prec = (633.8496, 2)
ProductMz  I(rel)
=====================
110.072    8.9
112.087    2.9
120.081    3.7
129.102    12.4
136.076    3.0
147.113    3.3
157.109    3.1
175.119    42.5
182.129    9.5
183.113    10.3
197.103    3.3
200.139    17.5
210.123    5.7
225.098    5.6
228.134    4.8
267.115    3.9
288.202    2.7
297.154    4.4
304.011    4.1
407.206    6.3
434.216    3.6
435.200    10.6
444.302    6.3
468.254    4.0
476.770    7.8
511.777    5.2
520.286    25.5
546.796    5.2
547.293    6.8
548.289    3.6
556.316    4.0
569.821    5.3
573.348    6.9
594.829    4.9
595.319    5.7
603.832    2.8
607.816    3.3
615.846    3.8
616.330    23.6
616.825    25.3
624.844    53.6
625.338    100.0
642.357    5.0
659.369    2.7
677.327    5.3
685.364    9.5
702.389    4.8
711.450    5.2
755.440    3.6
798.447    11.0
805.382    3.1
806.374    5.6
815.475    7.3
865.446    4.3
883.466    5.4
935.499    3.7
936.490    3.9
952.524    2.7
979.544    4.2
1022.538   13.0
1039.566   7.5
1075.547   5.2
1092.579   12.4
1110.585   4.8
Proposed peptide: QVSHLEELRR
Certainty: confident, 99%
Modified residues: none | Mass error: +0.5 ppm | Bond coverage: 9 of 9 | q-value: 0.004 | Precursor neutral mass: 1265.685 Da | Specificity: one end was not made by the enzyme | Order taken from the database: none
Annotated peaks: 175.12 y1 | 444.30 y3 | 573.35 y4 | 702.39 y5 | 815.48 y6 | 952.52 y7 | 476.77 y7++ | 1039.57 y8 | 520.29 y8++ | 569.82 y9++ | 228.13 b2 | 936.49 b8 | 1092.58 b9 | 546.80 b9++ | 157.11 y1-H2O | 556.32 y4-NH3 | 685.36 y5-NH3 | 798.45 y6-NH3 | 935.50 y7-NH3 | 468.25 y7-NH3++ | 1022.54 y8-NH3 | 511.78 y8-NH3++ | 210.12 b2-H2O | 297.15 b3-H2O | 434.22 b4-H2O | 435.20 b4-NH3 | 547.29 b5-H2O | 548.29 b5-NH3 | 677.33 b6-NH3 | 805.38 b7-H2O | 806.37 b7-NH3 | 1075.55 b9-NH3 | 200.14 a2 | 624.84 prec-H2O++ | 625.34 prec-NH3++ | 197.10 internal-SH-CO | 225.10 internal-SH | 110.07 immonium H | 112.09 immonium R-NH3

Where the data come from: The analysed material came from Helicobacter cinaedi CCUG 18818 = ATCC BAA-847. Sample conditions: strain: ATCC BAA-847. Proteins were proteolysed with trypsin. Instrument: Q Exactive HF.